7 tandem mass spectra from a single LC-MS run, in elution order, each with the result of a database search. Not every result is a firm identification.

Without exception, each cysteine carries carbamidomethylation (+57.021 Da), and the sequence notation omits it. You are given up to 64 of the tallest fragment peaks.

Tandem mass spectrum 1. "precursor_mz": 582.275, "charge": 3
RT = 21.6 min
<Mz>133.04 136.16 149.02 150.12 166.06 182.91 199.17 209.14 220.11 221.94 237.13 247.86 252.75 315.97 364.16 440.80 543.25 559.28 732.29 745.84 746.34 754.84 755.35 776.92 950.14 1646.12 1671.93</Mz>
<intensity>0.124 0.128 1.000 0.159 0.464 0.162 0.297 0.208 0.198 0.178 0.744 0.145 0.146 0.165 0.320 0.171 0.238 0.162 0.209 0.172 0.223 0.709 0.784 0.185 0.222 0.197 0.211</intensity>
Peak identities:
m/z 133.04: imm(C(cam))
m/z 209.14: a2
m/z 237.13: b2
m/z 364.16: y3
m/z 732.29: y6
m/z 745.84: y13-H2O^2
m/z 746.34: y13-NH3^2
m/z 754.84: y13^2
m/z 755.35: y13^2+i
Peptide: VHTGERPHVCAHCGK
Probability: 60%
Other contenders: nothing close

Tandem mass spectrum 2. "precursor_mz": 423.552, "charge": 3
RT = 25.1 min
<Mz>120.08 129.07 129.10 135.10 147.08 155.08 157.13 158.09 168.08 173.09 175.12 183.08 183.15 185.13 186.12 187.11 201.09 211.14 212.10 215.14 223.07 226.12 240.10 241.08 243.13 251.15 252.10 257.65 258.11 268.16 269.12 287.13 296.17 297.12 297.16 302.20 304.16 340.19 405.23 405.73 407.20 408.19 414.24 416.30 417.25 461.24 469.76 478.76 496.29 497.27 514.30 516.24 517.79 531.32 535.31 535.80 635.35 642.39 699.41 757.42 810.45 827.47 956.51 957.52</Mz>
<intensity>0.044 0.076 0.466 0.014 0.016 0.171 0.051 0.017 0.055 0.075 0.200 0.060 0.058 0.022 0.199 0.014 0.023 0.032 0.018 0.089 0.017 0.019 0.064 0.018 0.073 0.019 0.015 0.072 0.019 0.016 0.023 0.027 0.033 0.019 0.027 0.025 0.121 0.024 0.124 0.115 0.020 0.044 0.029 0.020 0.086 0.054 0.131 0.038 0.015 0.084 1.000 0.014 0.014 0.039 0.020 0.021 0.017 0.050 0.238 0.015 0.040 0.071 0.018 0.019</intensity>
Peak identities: nothing assigned
Peptide: none found
Part of the spectrum fits: EALEQGKPIER/3 at m/z 423.90, with y1 175.12, b2 201.09, y2 304.16, y3 417.25, y4 514.30, y5 642.39, y6 699.41, y7 827.47, y8 956.51

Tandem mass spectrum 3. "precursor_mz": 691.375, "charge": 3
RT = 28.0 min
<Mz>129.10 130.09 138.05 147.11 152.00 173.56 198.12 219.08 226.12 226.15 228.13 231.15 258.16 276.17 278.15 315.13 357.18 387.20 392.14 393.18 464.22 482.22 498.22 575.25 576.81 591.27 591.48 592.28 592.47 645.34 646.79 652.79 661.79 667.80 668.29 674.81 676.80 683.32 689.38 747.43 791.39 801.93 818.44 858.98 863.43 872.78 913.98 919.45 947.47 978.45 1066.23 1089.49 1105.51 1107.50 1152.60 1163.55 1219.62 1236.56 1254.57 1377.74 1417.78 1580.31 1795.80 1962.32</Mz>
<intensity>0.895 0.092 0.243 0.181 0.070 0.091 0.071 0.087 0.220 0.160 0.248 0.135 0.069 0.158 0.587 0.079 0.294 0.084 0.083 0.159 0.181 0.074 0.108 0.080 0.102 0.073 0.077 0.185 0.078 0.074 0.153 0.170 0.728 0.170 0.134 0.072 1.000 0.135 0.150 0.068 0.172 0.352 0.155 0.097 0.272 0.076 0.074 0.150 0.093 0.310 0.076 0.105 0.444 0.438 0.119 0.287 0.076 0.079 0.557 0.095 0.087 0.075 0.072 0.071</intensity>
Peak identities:
m/z 129.10: y1-H2O
m/z 130.09: y1-NH3
m/z 147.11: y1
m/z 228.13: b2
m/z 357.18: b3
m/z 576.81: y11^2
m/z 689.38: y13^2
m/z 801.93: y15^2
m/z 913.98: y17-H2O^2
m/z 1152.60: y11
m/z 1377.74: y13
Peptide: VQEIPQPKPVNHSLEAASK
Probability: 85%
Other contenders: nothing close
Elemental formula: C91H150N26O29

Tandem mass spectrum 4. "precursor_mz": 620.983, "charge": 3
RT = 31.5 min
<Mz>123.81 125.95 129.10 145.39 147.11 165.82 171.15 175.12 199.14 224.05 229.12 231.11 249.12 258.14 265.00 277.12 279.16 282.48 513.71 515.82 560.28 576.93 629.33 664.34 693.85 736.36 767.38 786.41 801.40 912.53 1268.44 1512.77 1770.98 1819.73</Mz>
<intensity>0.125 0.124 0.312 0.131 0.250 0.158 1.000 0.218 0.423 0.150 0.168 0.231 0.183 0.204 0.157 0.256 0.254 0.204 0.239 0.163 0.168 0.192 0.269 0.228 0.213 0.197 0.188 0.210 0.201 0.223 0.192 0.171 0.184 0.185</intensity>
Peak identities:
m/z 129.10: y1-H2O
m/z 147.11: y1
m/z 171.15: a2
m/z 199.14: b2
m/z 258.14: y2-H2O
m/z 629.33: y11^2
m/z 693.85: y12^2
m/z 767.38: y13^2
m/z 912.53: y8
Peptide: VVEFEESEAQLRPAEK
Probability: 90%
Other contenders: nothing close
Elemental formula: C81H129N21O29

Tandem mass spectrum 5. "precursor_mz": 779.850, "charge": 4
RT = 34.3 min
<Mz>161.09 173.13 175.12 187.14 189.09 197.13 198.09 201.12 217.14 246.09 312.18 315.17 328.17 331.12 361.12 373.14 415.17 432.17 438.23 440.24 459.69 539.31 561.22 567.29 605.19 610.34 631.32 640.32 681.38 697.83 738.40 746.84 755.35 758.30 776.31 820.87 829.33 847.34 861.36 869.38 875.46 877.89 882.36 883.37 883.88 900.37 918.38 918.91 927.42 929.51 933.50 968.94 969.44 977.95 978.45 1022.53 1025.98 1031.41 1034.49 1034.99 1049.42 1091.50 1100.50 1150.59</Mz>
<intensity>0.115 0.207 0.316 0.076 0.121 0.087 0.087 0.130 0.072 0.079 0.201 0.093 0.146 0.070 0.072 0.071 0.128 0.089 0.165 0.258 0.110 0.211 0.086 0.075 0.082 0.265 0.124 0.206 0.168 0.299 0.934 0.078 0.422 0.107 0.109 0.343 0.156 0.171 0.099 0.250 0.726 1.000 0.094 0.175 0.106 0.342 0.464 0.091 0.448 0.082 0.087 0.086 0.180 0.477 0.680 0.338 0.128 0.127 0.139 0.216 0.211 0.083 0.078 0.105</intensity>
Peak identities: nothing assigned
Peptide: no reliable match

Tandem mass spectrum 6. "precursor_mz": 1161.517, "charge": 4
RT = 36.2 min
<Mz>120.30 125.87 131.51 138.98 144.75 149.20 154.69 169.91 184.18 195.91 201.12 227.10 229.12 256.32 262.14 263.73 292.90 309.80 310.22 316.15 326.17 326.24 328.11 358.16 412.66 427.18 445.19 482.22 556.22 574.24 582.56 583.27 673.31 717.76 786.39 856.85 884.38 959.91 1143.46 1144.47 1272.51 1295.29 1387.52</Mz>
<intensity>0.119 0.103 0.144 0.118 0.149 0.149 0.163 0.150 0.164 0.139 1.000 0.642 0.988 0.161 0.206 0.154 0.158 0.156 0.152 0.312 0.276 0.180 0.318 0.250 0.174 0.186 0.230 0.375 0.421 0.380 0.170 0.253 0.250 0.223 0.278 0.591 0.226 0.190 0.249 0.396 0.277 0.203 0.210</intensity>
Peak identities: nothing assigned
Peptide: no peptide assigned

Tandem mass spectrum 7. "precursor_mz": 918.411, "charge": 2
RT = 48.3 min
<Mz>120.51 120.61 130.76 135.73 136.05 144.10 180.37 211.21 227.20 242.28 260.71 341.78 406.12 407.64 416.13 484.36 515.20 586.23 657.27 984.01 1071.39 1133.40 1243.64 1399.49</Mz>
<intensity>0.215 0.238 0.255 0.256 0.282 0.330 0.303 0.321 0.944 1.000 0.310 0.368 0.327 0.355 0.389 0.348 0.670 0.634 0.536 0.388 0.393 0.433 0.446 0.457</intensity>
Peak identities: nothing assigned
Peptide: not identified

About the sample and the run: Proteins were cut into peptides with trypsin. Mass spectrometer used: Orbitrap Fusion.